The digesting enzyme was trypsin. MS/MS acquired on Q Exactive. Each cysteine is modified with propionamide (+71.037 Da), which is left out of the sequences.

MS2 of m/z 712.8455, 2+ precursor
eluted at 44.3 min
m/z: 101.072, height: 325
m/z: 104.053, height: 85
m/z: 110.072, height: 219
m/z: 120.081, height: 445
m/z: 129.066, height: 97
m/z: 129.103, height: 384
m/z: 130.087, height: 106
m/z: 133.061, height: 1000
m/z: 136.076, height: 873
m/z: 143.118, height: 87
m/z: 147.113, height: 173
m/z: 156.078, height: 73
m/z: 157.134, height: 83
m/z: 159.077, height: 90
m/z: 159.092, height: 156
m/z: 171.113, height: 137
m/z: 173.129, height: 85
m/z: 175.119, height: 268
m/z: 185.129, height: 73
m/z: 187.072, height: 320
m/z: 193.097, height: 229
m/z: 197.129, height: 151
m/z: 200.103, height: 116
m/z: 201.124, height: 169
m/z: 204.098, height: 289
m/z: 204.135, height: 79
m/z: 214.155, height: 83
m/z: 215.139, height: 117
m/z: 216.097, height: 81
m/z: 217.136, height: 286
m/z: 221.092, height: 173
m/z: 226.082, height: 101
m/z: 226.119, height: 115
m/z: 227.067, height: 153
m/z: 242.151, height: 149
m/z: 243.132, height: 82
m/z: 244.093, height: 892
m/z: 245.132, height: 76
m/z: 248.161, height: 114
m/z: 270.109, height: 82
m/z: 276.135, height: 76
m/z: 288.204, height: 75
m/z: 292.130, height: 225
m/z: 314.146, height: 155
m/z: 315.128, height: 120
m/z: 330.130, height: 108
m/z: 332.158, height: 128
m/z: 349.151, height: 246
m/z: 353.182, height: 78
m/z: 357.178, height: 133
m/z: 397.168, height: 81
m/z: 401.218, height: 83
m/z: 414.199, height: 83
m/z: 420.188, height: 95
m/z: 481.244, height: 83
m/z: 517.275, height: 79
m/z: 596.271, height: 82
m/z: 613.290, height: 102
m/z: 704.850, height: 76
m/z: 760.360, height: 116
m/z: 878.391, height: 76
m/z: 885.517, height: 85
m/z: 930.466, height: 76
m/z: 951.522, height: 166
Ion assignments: y1 133.061, y2 204.098, y3 332.158, b2 244.093, b3 357.178, b4 414.199, b7 613.290, b8 760.360, b10 930.466, y2-NH3 187.072, y3-H2O 314.146, y3-NH3 315.128, b2-H2O 226.082, b2-NH3 227.067, b4-NH3 397.168, b7-NH3 596.271, a2 216.097, internal GA 129.066, internal LG-CO 143.118, internal LG 171.113, internal GY-CO 193.097, internal QA 200.103, internal QL-CO 214.155, internal GY 221.092, internal QL 242.151, internal GAF 276.135, internal YQ 292.130, internal GYQ 349.151, internal GYQA 420.188, internal FLGY 481.244, immonium Q 101.072, immonium F 120.081, immonium Y 136.076
Proposed sequence: DQLGAGAFLGYQAN
How sure: firm, 99%
Modifications: none; Precursor mass error: +2.3 ppm; Intensity explained: 65%; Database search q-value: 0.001; Neutral mass: 1423.676 Da; Cleavage: one end was not made by the enzyme; Stretches of unproven order: D1-Q2, A5-A7, L9-G10